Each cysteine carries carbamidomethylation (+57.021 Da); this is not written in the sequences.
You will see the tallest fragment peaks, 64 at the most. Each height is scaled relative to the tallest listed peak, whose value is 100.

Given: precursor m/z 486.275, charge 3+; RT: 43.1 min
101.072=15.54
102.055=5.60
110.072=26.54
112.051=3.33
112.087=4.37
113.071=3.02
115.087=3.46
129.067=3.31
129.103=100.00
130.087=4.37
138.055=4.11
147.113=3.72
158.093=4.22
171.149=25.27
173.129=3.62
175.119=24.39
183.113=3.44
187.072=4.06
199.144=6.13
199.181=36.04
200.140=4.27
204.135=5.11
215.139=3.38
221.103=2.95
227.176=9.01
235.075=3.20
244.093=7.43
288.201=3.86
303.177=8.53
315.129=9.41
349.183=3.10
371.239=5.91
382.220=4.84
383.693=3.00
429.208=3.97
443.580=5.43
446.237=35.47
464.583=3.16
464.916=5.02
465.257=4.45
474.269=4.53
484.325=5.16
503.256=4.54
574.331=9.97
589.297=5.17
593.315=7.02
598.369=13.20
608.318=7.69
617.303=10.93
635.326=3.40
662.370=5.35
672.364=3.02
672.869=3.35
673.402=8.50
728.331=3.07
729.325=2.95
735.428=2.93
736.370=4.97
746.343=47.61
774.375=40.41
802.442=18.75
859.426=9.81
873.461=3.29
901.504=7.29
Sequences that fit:
1) IKADQVEVKPSSR (0.99)
Formula: C62H109N19O21
Bonds covered: 9 of 12
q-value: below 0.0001
From protein: ABC transporter, ATP-binding protein YbiT (L490_2851, A0ABR4RD17)
Residues: 292-304
Species: Bordetella bronchiseptica
Annotated peaks:
101.072=15.54 <imm. Q>
102.055=5.60 <imm. E>
110.072=26.54 <?>
112.051=3.33 <?>
112.087=4.37 <imm. R-NH3>
113.071=3.02 <?>
115.087=3.46 <?>
129.067=3.31 <?>
129.103=100.00 <?>
130.087=4.37 <?>
138.055=4.11 <?>
147.113=3.72 <?>
158.093=4.22 <y1-NH3>
171.149=25.27 <?>
173.129=3.62 <?>
175.119=24.39 <y1>
183.113=3.44 <?>
187.072=4.06 <?>
199.144=6.13 <?>
199.181=36.04 <?>
200.140=4.27 <?>
204.135=5.11 <?>
215.139=3.38 <?>
221.103=2.95 <?>
227.176=9.01 <?>
235.075=3.20 <?>
244.093=7.43 <?>
288.201=3.86 <?>
303.177=8.53 <?>
315.129=9.41 <?>
349.183=3.10 <y3>
371.239=5.91 <?>
382.220=4.84 <?>
383.693=3.00 <?>
429.208=3.97 <y4-NH3>
443.580=5.43 <?>
446.237=35.47 <y4>
464.583=3.16 <?>
464.916=5.02 <?>
465.257=4.45 <?>
474.269=4.53 <?>
484.325=5.16 <?>
503.256=4.54 <?>
574.331=9.97 <y5>
589.297=5.17 <?>
593.315=7.02 <?>
598.369=13.20 <?>
608.318=7.69 <y11++>
617.303=10.93 <?>
635.326=3.40 <?>
662.370=5.35 <?>
672.364=3.02 <y12++>
672.869=3.35 <y12++ isotope>
673.402=8.50 <y6>
728.331=3.07 <?>
729.325=2.95 <?>
735.428=2.93 <?>
736.370=4.97 <?>
746.343=47.61 <?>
774.375=40.41 <?>
802.442=18.75 <y7>
859.426=9.81 <?>
873.461=3.29 <?>
901.504=7.29 <y8>
Further peaks fit a co-eluting peptide: IIENAEGAR (2+), giving 227.176 b2; 303.177 y3; 503.256 y5; 617.303 y6; 746.343 y7; 859.426 y8

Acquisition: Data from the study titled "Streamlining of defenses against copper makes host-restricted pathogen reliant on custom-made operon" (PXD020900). The sample was prepared from Bordetella bronchiseptica. Experimental condition: material: cells; medium: Stainer-Scholte medium. The digest was prepared with trypsin. The experiment used Q Exactive as its mass spectrometer.